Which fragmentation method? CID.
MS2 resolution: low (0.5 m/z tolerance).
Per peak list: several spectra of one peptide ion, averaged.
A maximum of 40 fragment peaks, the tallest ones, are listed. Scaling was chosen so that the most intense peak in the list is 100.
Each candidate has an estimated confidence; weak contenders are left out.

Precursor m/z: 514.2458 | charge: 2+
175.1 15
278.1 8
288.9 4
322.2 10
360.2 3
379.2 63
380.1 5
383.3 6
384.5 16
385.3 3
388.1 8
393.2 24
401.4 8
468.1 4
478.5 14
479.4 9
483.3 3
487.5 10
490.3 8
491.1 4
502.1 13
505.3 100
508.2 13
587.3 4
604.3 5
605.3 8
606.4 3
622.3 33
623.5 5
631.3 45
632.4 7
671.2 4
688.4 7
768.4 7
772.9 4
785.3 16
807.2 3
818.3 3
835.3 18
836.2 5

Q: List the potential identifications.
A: ELYNEGFR (0.99)

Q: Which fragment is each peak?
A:
y1: 175.1
y2: 322.2
y3: 379.2
y3 isotope: 380.1
b3-H2O: 388.1
y6++: 393.2
y4-H2O: 490.3
precursor-H2O++: 505.3
y4: 508.2
y5-H2O: 604.3
y5-NH3: 605.3
y5-NH3 isotope: 606.4
y5: 622.3
b5-H2O: 631.3
b5-H2O isotope: 632.4
b6-H2O: 688.4
y6-NH3: 768.4
y6: 785.3
b7-H2O: 835.3
b7-H2O isotope: 836.2

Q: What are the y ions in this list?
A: y1, y2, y3, y4, y5 and y6.

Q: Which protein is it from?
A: Uncharacterized protein C11D3.14c (SPAC11D3.14c, Q10093), residues 177 to 184.

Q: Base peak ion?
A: The ion precursor-H2O++ gives the peak at m/z 505.3; it corresponds to the whole peptide after loss of water.

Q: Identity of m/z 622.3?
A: The ion y5 gives the peak at m/z 622.3; it corresponds to the last 5 residues (NEGFR), charge 1+.